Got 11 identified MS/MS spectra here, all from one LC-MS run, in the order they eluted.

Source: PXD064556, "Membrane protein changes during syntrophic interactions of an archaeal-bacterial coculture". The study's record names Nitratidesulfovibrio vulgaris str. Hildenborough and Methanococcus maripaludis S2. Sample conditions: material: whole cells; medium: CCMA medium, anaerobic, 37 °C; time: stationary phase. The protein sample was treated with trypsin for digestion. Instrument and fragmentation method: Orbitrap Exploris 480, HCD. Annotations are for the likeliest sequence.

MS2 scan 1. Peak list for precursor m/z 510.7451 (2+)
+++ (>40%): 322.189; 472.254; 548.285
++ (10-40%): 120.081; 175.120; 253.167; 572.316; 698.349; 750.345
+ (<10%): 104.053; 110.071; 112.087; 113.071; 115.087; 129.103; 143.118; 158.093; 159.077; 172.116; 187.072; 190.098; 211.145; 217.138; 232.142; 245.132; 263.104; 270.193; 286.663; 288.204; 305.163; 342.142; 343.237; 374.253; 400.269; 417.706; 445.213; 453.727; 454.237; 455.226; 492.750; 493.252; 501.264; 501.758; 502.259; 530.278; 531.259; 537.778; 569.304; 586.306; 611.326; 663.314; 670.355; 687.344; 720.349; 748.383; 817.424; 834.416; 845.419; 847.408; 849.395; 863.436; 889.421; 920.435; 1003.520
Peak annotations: [(175.12, "y1"), (232.14, "y2"), (572.32, "y5"), (286.66, "y5(2+)"), (687.34, "y6"), (834.42, "y7"), (417.71, "y7(2+)"), (187.07, "b2"), (158.09, "y1-17"), (159.08, "a2"), (112.09, "R-17 immonium"), (120.08, "F immonium")]
Candidate: DAFDPKDGR
Estimated probability: 90%
Elemental formula: C43H65N13O16 | Share of listed intensity explained: 12% | Bonds covered: 5 of 8 | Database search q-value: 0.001 | Taxon: Nitratidesulfovibrio vulgaris

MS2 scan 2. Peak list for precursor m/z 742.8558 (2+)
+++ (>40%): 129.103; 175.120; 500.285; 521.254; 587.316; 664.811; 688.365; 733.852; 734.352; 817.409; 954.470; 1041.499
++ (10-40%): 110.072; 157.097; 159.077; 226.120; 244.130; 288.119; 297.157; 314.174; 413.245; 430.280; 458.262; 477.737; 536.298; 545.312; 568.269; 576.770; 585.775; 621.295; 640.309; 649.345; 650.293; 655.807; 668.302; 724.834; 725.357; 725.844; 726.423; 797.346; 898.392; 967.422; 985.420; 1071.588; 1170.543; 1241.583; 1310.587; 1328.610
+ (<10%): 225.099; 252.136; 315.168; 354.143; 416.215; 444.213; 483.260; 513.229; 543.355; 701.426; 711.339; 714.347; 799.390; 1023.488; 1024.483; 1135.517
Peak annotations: [(175.12, "y1"), (500.29, "y4"), (587.32, "y5"), (688.37, "y6"), (817.41, "y7"), (954.47, "y8"), (477.74, "y8(2+)"), (1041.50, "y9"), (521.25, "y9(2+)"), (1170.54, "y10"), (585.78, "y10(2+)"), (1241.58, "y11"), (621.30, "y11(2+)"), (1328.61, "y12"), (664.81, "y12(2+)"), (714.35, "y13(2+)"), (157.10, "b2"), (244.13, "b3"), (315.17, "b4"), (444.21, "b5"), (668.30, "b7"), (797.35, "b8"), (898.39, "b9"), (985.42, "b10"), (1310.59, "b13"), (483.26, "y4-17"), (799.39, "y7-18"), (1023.49, "y9-18"), (1024.48, "y9-17"), (576.77, "y10-18(2+)"), (226.12, "b3-18"), (297.16, "b4-18"), (513.23, "b6-18"), (650.29, "b7-18"), (967.42, "b10-18"), (129.10, "a2"), (416.22, "a5"), (640.31, "a7"), (733.85, "p-18(2+)"), (159.08, "int SA"), (225.10, "int SH"), (288.12, "int SAE"), (354.14, "int ESH"), (110.07, "H immonium"), (734.35, "p-18(2+) isotope")]
Candidate: GVSAESHETSPLDR
Estimated probability: 99%
Elemental formula: C60H97N19O25 | Share of listed intensity explained: 82% | Bonds covered: 11 of 13 | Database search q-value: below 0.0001 | Taxon: Nitratidesulfovibrio vulgaris

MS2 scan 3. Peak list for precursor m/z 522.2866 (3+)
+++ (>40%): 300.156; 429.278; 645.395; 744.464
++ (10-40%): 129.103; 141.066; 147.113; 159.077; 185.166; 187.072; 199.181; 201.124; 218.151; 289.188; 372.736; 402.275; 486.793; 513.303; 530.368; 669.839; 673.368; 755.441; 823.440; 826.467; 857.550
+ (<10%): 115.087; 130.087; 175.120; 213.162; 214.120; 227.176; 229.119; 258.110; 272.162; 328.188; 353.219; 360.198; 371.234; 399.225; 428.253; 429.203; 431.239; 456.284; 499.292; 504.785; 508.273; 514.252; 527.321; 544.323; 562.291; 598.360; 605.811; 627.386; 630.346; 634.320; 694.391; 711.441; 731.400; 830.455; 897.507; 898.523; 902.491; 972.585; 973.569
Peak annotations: [(175.12, "y1"), (694.39, "y6"), (823.44, "y7"), (504.79, "y9(2+)"), (562.29, "y10(2+)"), (605.81, "y11(2+)"), (634.32, "y12(2+)"), (669.84, "y13(2+)"), (227.18, "b2"), (199.18, "a2")]
Candidate: LIAGSDGKESVYAVR
Estimated probability: 90%
Elemental formula: C68H113N19O23 | Share of listed intensity explained: 12% | Bonds covered: 8 of 14 | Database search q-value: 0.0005 | Taxon: Nitratidesulfovibrio vulgaris
Apparently also in the isolation window: ADLVDKIAAK (2+), giving y1 147.11, b2 187.07, y2 218.15, y3 289.19, b3 300.16, b4 399.23, y4 402.28, b5 514.25, y5 530.37, y6 645.40, y7 744.46, b8 826.47, y8 857.55, b9 897.51

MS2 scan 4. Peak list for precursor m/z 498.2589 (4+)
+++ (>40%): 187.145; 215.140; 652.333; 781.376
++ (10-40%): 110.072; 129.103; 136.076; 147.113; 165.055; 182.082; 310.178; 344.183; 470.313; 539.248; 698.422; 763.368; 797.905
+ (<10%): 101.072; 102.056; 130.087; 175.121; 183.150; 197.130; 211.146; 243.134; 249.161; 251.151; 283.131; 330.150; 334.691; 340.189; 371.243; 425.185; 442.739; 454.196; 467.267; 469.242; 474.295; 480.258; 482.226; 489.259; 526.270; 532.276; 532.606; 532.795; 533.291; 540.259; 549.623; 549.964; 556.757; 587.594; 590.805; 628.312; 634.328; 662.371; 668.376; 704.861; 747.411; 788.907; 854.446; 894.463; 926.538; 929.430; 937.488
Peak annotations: [(182.08, "y1"), (283.13, "y2"), (425.19, "b4"), (330.15, "b6(2+)"), (929.43, "b9"), (628.31, "b12(2+)"), (489.26, "b14(3+)"), (797.91, "b15(2+)"), (532.28, "b15(3+)"), (854.45, "b16(2+)"), (788.91, "b15-18(2+)"), (101.07, "Q immonium"), (102.06, "E immonium"), (110.07, "H immonium"), (136.08, "Y immonium"), (532.61, "b15(3+) isotope")]
Candidate: GTEHPHAAQKPTPLELTY
Estimated probability: 90%
Elemental formula: C89H136N24O28 | Share of listed intensity explained: 18% | Bonds covered: 8 of 17 | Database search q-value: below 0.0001 | Taxon: Nitratidesulfovibrio vulgaris
Apparently also in the isolation window: TLELGGDYK (2+), giving y1 147.11, b2 215.14, y2 310.18, b3 344.18, y4 482.23, y5 539.25, y6 652.33, y7 781.38, y8 894.46

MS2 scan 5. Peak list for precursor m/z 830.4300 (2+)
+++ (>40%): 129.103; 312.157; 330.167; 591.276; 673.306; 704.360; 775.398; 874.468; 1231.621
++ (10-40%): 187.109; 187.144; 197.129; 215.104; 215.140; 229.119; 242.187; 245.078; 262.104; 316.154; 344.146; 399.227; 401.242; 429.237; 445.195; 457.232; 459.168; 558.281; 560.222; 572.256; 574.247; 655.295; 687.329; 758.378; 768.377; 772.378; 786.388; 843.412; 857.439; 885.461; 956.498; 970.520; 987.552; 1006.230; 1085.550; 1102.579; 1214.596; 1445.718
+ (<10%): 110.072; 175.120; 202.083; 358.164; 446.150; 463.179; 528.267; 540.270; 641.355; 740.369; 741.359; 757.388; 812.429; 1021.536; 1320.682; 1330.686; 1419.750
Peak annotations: [(262.10, "y2"), (463.18, "y4"), (591.28, "y5"), (704.36, "y6"), (775.40, "y7"), (874.47, "y8"), (987.55, "y9"), (1102.58, "y10"), (1231.62, "y11"), (1330.69, "y12"), (1445.72, "y13"), (215.14, "b2"), (330.17, "b3"), (429.24, "b4"), (558.28, "b5"), (673.31, "b6"), (786.39, "b7"), (885.46, "b8"), (956.50, "b9"), (245.08, "y2-17"), (446.15, "y4-17"), (574.25, "y5-17"), (687.33, "y6-17"), (757.39, "y7-18"), (758.38, "y7-17"), (857.44, "y8-17"), (970.52, "y9-17"), (1085.55, "y10-17"), (1214.60, "y11-17"), (197.13, "b2-18"), (312.16, "b3-18"), (540.27, "b5-18"), (655.30, "b6-18"), (768.38, "b7-18"), (187.14, "a2"), (401.24, "a4"), (187.11, "int DV-28"), (202.08, "int NS"), (215.10, "int DV"), (229.12, "int VE"), (242.19, "int LK"), (316.15, "int TDV"), (344.15, "int DVE"), (358.16, "int EDI"), (399.23, "int DIVA"), (445.20, "int TDVE"), (457.23, "int VEDI")]
Candidate: LTDVEDIVALKNSNE
Estimated probability: 99%
Elemental formula: C70H118N18O28 | Share of listed intensity explained: 84% | Bonds covered: 11 of 14 | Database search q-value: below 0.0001 | Taxon: Methanococcus maripaludis

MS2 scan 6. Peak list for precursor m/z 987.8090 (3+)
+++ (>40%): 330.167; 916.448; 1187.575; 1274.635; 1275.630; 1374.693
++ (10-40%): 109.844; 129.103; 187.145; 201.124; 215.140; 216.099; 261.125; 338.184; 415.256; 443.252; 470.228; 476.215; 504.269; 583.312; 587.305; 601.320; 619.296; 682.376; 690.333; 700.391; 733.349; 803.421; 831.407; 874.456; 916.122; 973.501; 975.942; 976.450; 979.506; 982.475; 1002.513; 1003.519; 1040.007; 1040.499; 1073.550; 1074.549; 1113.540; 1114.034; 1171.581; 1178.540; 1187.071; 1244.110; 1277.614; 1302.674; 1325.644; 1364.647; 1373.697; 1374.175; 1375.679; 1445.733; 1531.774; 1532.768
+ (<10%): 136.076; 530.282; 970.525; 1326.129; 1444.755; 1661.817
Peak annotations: [(338.18, "y2"), (975.94, "y16(2+)"), (1040.01, "y17(2+)"), (1113.54, "y18(2+)"), (1187.07, "y19(2+)"), (216.10, "b2"), (476.22, "b4"), (1178.54, "y19-17(2+)"), (1364.65, "y22-18(2+)"), (136.08, "Y immonium"), (976.45, "y16(2+) isotope"), (1114.03, "y18(2+) isotope")]
Candidate: TNPYIFFKEEEVPGGWDRDITEYR
Estimated probability: 90%
Elemental formula: C136H193N33O42 | Share of listed intensity explained: 14% | Bonds covered: 7 of 23 | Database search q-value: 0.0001 | Taxon: Nitratidesulfovibrio vulgaris
Apparently also in the isolation window: TLDISAVSNAQAIADEVEK (2+), giving b2 215.14, b3 330.17, b4 443.25, y4 504.27, b5 530.28, b6 601.32, y5 619.30, y6 690.33, b7 700.39, y7 803.42, y8 874.46, y9 1002.51, y10 1073.55, y12 1274.64, y13 1373.70, y15 1531.77

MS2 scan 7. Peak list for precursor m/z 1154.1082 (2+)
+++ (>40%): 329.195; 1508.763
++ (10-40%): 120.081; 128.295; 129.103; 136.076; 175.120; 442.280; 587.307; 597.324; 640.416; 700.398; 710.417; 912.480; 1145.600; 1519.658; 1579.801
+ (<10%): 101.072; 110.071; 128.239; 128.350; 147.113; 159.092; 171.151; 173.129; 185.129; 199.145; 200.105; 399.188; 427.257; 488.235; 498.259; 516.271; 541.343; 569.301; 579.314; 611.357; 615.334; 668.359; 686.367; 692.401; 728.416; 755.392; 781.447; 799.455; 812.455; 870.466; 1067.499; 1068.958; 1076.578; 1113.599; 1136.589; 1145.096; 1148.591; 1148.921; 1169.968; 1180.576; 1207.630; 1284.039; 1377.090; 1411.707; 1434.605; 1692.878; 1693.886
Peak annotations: [(175.12, "y1"), (329.20, "y3"), (442.28, "y4"), (541.34, "y5"), (640.42, "y6"), (1076.58, "y10"), (1207.63, "y11"), (1411.71, "y13"), (1508.76, "y14"), (1579.80, "y15"), (1692.88, "y16"), (199.15, "b2"), (427.26, "b4"), (615.33, "b6"), (728.42, "b7"), (799.46, "b8"), (597.32, "b6-18"), (710.42, "b7-18"), (781.45, "b8-18"), (171.15, "a2"), (1145.10, "p-18(2+)"), (1145.60, "p-17(2+)"), (185.13, "int LA"), (120.08, "F immonium"), (136.08, "Y immonium"), (1693.89, "y16 isotope")]
Candidate: VVIDSTLAPGFMTYGDVVIPGR
Estimated probability: 99%
Elemental formula: C105H167N25O31S | Share of listed intensity explained: 57% | Bonds covered: 13 of 21 | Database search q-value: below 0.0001 | Taxon: Nitratidesulfovibrio vulgaris

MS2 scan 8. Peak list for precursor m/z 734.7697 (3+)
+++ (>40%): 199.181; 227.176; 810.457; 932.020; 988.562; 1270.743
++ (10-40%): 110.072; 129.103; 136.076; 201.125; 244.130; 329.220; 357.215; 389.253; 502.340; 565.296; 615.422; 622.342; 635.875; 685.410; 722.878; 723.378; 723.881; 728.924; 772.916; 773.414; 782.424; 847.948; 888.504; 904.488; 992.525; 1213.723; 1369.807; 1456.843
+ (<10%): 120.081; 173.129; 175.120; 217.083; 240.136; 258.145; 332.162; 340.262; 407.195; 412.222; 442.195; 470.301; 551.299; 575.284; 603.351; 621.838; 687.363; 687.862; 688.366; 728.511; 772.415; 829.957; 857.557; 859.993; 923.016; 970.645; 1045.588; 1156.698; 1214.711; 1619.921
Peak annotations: [(389.25, "y3"), (502.34, "y4"), (615.42, "y5"), (728.51, "y6"), (857.56, "y7"), (1156.70, "y10"), (1213.72, "y11"), (1270.74, "y12"), (635.88, "y12(2+)"), (1369.81, "y13"), (685.41, "y13(2+)"), (1456.84, "y14"), (728.92, "y14(2+)"), (1619.92, "y15"), (810.46, "y15(2+)"), (859.99, "y16(2+)"), (888.50, "y17(2+)"), (932.02, "y18(2+)"), (988.56, "y19(2+)"), (227.18, "b2"), (340.26, "b3"), (129.10, "y1-18"), (923.02, "y18-18(2+)"), (199.18, "a2"), (173.13, "int IS-28"), (201.13, "int IS"), (240.14, "int ISG-18"), (244.13, "int SGV"), (258.15, "int ISG"), (357.22, "int ISGV"), (407.20, "int SGVY"), (136.08, "Y immonium")]
Candidate: LIISGVYSVGGGELELLLNKK
Estimated probability: 99%
Elemental formula: C101H172N24O30 | Share of listed intensity explained: 67% | Bonds covered: 15 of 20 | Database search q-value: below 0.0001 | Taxon: Methanococcus maripaludis

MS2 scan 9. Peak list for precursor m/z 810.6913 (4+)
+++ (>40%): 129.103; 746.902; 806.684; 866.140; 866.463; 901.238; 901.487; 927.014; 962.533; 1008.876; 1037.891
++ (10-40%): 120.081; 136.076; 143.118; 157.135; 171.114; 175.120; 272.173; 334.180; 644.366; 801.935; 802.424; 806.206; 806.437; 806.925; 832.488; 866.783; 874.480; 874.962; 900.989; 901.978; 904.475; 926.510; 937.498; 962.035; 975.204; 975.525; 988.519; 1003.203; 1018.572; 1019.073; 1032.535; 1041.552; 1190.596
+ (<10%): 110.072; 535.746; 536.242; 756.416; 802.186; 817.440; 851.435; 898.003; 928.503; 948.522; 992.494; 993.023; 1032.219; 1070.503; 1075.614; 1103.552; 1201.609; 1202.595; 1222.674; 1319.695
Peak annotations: [(175.12, "y1"), (746.90, "y12(2+)"), (988.52, "y17(2+)"), (866.14, "y22(3+)"), (904.48, "y23(3+)"), (937.50, "y24(3+)"), (975.20, "y25(3+)"), (1008.88, "y26(3+)"), (1037.89, "y27(3+)"), (644.37, "b6"), (874.48, "b16(2+)"), (806.44, "p-17(4+)"), (120.08, "F immonium"), (806.68, "p-17(4+) isotope")]
Candidate: KSTLVDFGFRLPSALDNRPLEFAEFLTR
Estimated probability: 90%
Elemental formula: C149H231N39O42 | Share of listed intensity explained: 34% | Bonds covered: 9 of 27 | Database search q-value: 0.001 | Taxon: Nitratidesulfovibrio vulgaris

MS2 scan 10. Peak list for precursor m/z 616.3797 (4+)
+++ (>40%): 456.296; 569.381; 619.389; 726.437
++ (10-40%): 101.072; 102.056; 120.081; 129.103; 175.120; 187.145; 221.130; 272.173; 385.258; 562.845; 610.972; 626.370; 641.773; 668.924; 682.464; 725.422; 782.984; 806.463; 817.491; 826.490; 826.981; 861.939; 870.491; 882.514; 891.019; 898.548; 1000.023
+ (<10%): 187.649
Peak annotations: [(175.12, "y1"), (272.17, "y2"), (385.26, "y3"), (456.30, "y4"), (569.38, "y5"), (682.46, "y6"), (898.55, "y8"), (562.85, "b11(2+)"), (619.39, "b12(2+)"), (668.92, "b13(2+)"), (726.44, "b14(2+)"), (782.98, "b15(2+)"), (826.49, "b16(2+)"), (891.02, "b17(2+)"), (817.49, "b16-18(2+)"), (102.06, "E immonium")]
Candidate: KAVTLRGEVLGIVDLSELLALPR
Estimated probability: 99%
Elemental formula: C111H196N30O32 | Share of listed intensity explained: 67% | Bonds covered: 12 of 22 | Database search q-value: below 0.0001 | Taxon: Nitratidesulfovibrio vulgaris

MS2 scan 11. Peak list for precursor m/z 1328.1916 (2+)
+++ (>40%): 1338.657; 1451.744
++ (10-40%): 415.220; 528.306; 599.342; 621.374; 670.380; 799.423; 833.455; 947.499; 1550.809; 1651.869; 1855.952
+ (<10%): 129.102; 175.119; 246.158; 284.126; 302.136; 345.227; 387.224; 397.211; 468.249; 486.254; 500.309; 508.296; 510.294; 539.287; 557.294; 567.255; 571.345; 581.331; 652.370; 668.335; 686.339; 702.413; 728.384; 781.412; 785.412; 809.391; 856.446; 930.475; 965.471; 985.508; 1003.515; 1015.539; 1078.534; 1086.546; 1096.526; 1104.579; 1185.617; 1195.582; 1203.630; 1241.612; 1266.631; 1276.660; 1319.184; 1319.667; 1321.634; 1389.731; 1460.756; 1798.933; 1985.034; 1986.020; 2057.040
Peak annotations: [(175.12, "y1"), (246.16, "y2"), (345.23, "y3"), (621.37, "y5"), (833.46, "y7"), (947.50, "y8"), (1078.53, "y9"), (1241.61, "y10"), (1338.66, "y11"), (1451.74, "y12"), (1550.81, "y13"), (1651.87, "y14"), (1798.93, "y15"), (1855.95, "y16"), (302.14, "b3"), (415.22, "b4"), (528.31, "b5"), (599.34, "b6"), (670.38, "b7"), (799.42, "b8"), (856.45, "b9"), (1003.52, "b10"), (1203.63, "b12"), (930.48, "y8-17"), (1321.63, "y11-17"), (284.13, "b3-18"), (397.21, "b4-18"), (510.29, "b5-18"), (581.33, "b6-18"), (652.37, "b7-18"), (781.41, "b8-18"), (985.51, "b10-18"), (1086.55, "b11-18"), (1185.62, "b12-18"), (387.22, "a4"), (500.31, "a5"), (571.35, "a6"), (1319.18, "p-17(2+)")]
Candidate: ATEILAAEGFTVLPYMNPDLYVAR as its M+1 isotope
Estimated probability: 90%
Elemental formula: C122H188N28O36S | Share of listed intensity explained: 79% | Bonds covered: 19 of 23